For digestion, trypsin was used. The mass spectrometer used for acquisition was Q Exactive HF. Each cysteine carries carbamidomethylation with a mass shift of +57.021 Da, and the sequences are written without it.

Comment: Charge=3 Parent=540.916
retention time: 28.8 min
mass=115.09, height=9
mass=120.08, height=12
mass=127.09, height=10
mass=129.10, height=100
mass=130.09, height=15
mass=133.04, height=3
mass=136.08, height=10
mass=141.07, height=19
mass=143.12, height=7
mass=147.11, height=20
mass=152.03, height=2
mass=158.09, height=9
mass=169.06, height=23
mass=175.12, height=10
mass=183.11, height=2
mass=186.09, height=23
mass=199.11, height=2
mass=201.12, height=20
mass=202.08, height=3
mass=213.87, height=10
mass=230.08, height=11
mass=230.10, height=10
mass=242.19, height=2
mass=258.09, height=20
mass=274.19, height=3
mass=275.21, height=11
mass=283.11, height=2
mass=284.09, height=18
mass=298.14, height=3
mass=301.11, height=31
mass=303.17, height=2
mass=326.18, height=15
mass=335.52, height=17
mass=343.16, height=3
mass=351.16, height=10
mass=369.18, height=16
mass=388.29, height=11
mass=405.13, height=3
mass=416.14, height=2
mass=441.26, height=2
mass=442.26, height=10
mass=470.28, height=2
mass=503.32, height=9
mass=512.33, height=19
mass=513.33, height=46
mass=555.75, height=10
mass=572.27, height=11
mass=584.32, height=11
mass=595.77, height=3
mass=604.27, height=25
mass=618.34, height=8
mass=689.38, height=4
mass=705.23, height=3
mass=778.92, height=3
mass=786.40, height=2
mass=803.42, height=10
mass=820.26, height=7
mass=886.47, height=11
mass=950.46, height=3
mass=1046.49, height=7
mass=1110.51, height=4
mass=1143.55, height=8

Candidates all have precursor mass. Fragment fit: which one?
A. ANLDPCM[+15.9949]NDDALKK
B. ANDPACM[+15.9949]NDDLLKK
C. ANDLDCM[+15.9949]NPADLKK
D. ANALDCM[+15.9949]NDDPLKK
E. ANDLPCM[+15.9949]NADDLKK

Answer E: ANDLPCM[+15.9949]NADDLKK. b and y ions matched to peaks: 10 for A, 5 for B, 7 for C, 4 for D and 12 for E.

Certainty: firm
Explained peaks: 129.10 y1-H2O+, 130.09 y1-NH3+, 133.04 C(cam) immonium, 147.11 y1+, 158.09 a2+, 169.06 b2-NH3+, 186.09 b2+, 275.21 y2+, 283.11 b3-H2O+, 284.09 b3-NH3+, 301.11 b3+, 343.16 int NDL, 388.29 y3+, 405.13 int PCM[+15.9949], 416.14 int NADD, 503.32 y4+, 555.75 y9++, 572.27 y10-CH4SO++, 595.77 y10-NH3++, 604.27 y10++, 618.34 y5+, 689.38 y6+, 705.23 int PCM[+15.9949]NAD, 786.40 y7-NH3+, 803.42 y7+, 886.47 y8-CH4SO+, 950.46 y8+, 1046.49 y9-CH4SO+, 1143.55 y10-CH4SO+